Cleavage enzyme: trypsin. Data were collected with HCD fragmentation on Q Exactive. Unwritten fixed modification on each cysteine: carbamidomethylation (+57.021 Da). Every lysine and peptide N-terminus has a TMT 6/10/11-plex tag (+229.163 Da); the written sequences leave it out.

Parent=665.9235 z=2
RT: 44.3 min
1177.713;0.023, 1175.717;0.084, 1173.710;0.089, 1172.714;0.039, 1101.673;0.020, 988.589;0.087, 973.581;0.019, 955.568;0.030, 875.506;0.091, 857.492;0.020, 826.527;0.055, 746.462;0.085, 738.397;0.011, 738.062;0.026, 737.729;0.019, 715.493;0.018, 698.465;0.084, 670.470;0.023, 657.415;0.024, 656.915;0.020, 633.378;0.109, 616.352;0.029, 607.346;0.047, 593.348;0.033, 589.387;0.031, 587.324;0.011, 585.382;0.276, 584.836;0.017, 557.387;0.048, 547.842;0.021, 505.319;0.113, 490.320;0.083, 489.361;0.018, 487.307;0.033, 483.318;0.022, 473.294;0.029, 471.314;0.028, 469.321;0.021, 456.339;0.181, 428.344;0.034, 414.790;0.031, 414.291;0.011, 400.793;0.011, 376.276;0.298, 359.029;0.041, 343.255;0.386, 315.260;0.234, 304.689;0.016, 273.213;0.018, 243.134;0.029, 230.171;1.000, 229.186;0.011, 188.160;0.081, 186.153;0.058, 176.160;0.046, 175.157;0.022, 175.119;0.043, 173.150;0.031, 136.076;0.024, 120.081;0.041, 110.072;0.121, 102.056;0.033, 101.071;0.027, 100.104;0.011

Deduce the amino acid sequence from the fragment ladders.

Charge 2+ and m/z 665.9235 put the neutral mass of the precursor at 1329.832 Da.

The y ladder begins at 19.018 (water plus a proton) and is read from the C-terminus:
y1 376.276: +357.258 = K(+229.16)
y2 505.319: +129.043 = E
y3 633.378: +128.059 = Q
y4 746.462: +113.084 = L/I
y5 875.506: +129.044 = E
y6 988.589: +113.083 = L/I
Remainder from the last y ion to MH+: 342.25 = L/I with the terminal +229.16

b series, N-terminal residue first, counted from a proton (1.007):
b1 343.255: +342.248 = L/I with the terminal +229.16
b2 456.339: +113.084 = L/I
b3 585.382: +129.043 = E
b4 698.465: +113.083 = L/I
b5 826.527: +128.062 = Q
b6 955.568: +129.041 = E
Last b ion to MH+ minus water: 357.26 = K(+229.16)

For the matched peptide, LIEIQEK, the calculated mass is 1329.827 Da. Note that the steps do not separate L from I.

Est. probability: 85%
Alternatives: LLEIQEK, probability 15%
What each peak is for the first candidate: {"230.171": "intact tag", "343.255": "b1", "376.276": "y1", "585.382": "b3", "315.260": "a1", "456.339": "b2", "505.319": "y2", "633.378": "y3", "875.506": "y5", "988.589": "y6", "746.462": "y4", "698.465": "b4", "826.527": "b5", "557.387": "a3", "428.344": "a2", "487.307": "y2-H2O", "102.056": "Imm-E", "955.568": "b6", "243.134": "IE internal", "616.352": "y3-NH3", "101.071": "Imm-Q", "657.415": "precursor-NH3++", "670.470": "a4", "656.915": "precursor-H2O++", "857.492": "y5-H2O"}